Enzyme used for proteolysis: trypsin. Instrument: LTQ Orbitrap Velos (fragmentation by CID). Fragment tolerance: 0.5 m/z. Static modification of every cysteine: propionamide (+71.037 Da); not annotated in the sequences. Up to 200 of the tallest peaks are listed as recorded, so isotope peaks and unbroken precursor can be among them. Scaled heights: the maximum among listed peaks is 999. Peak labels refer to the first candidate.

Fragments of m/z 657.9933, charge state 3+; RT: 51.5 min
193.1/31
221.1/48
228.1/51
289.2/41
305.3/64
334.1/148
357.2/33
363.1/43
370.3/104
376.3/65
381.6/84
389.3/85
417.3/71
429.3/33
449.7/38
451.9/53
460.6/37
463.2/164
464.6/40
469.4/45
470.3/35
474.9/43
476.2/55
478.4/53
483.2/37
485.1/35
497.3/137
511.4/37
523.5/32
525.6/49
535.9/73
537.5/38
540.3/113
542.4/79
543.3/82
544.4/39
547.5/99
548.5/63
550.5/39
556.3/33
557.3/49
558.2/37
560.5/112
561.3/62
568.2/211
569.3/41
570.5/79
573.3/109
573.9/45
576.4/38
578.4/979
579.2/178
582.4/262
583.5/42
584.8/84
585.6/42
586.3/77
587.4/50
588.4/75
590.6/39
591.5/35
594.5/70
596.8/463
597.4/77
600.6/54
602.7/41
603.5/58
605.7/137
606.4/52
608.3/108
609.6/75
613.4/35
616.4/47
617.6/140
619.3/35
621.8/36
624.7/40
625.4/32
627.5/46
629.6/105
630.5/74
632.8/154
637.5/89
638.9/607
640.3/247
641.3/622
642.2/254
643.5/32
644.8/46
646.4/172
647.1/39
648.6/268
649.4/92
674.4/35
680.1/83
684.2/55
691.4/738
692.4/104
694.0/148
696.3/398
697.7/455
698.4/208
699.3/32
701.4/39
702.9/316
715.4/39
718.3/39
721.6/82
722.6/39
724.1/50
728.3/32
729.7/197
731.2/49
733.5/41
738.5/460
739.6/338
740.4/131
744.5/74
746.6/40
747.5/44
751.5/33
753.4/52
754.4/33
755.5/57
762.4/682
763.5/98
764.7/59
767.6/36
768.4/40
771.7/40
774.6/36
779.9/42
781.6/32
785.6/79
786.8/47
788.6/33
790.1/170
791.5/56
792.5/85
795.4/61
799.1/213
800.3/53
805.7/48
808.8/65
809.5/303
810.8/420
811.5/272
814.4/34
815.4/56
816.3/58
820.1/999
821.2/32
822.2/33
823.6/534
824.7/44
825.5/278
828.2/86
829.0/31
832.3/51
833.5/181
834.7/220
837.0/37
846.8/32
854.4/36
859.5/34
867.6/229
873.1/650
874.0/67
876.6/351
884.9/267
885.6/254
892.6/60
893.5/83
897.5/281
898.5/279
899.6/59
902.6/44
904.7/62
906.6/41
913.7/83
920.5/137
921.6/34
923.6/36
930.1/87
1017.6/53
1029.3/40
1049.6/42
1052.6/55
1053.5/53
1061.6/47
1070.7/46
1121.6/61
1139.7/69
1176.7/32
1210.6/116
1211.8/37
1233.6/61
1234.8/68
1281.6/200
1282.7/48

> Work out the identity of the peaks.
193.1 is a(2), 221.1 is b(2), 305.3 is y(3), 334.1 is b(3), 376.3 is y(4), 463.2 is y(5), 497.3 is b(4), 540.3 is a(5), 578.4 is y(6), 579.2 is y(6)+i, 582.4 is y(12)(2+), 596.8 is b(11)-18(2+), 638.9 is y(13)(2+), 641.3 is b(12)(2+), 691.4 is y(7), 692.4 is y(7)+i, 694.0 is y(14)-18(2+), 696.3 is b(6), 697.7 is b(13)(2+), 702.9 is y(14)(2+), 738.5 is y(15)(2+), 762.4 is y(8), 763.5 is y(8)+i, 790.1 is b(15)-18(2+), 799.1 is b(15)(2+), 809.5 is b(7), 820.1 is y(16)(2+), 825.5 is b(16)-18(2+), 833.5 is y(9), 834.7 is b(16)(2+), 867.6 is y(17)-18(2+), 876.6 is y(17)(2+), 884.9 is b(17)(2+), 913.7 is b(18)(2+), 920.5 is y(10), 921.6 is y(10)+i, 923.6 is b(8), 1049.6 is y(11), 1052.6 is b(9), 1210.6 is b(11), 1211.8 is b(11)+i, 1281.6 is b(12), 1282.7 is b(12)+i

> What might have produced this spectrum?
GYIYAQINESAALDSATGK, probability 99%